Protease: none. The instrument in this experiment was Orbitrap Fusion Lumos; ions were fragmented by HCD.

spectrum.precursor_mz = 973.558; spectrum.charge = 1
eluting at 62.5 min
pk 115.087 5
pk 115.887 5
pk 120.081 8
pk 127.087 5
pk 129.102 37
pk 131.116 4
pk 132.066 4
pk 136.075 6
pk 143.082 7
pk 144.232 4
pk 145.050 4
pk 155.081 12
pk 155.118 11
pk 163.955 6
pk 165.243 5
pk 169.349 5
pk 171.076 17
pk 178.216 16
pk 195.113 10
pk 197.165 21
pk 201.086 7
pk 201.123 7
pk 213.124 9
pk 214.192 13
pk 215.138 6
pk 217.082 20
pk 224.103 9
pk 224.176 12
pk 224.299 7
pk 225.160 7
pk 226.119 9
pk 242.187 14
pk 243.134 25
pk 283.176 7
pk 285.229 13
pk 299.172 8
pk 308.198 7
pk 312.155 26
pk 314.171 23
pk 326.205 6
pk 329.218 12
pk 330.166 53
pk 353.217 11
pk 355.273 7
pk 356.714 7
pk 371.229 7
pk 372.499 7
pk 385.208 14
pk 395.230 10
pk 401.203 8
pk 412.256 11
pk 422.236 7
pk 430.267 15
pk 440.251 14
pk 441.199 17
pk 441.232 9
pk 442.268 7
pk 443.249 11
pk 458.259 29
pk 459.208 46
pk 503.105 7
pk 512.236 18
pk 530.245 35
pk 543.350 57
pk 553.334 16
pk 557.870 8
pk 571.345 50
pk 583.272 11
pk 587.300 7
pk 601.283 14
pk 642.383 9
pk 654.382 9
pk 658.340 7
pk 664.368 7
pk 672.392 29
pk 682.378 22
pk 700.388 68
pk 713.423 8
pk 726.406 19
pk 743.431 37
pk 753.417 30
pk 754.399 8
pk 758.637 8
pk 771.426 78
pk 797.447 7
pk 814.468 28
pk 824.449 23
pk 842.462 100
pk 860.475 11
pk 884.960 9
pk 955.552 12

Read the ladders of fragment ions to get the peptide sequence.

At charge 1+, a precursor m/z of 973.558 gives a neutral mass of 972.551 Da.

b ions read from the N-terminal end; the starting point is a proton (1.007):
b2 242.187: +241.180 = a mass that would fit K + L/I
b3 329.218: +87.031 = S
b4 458.259: +129.041 = E
b5 571.345: +113.086 = L/I
b6 700.388: +129.043 = E
b7 771.426: +71.038 = A
b8 842.462: +71.036 = A
End of the b ladder to MH+ - H2O: 113.09 = L/I

That gives <gap 241.180>SELEAAL; these steps do not settle the rest. L = Leu or Ile.

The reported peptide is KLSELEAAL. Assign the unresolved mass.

241.180 = KL (calculated 241.179)
Calculated mass 972.549 Da; observed 972.551 Da.

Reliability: 0.99
Fragment ions: 214.192 is a2, 242.187 is b2, 312.155 is int(LSE-H2O), 314.171 is int(LEA), 329.218 is b3, 330.166 is int(LSE), 385.208 is y4-H2O, 430.267 is a4, 440.251 is b4-H2O, 441.232 is b4-NH3, 443.249 is int(LSEL), 458.259 is b4, 459.208 is int(SELE), 543.350 is a5, 553.334 is b5-H2O, 571.345 is b5, 672.392 is a6, 682.378 is b6-H2O, 700.388 is b6, 743.431 is a7, 753.417 is b7-H2O, 754.399 is b7-NH3, 771.426 is b7, 814.468 is a8, 824.449 is b8-H2O, 842.462 is b8, 955.552 is precursor-H2O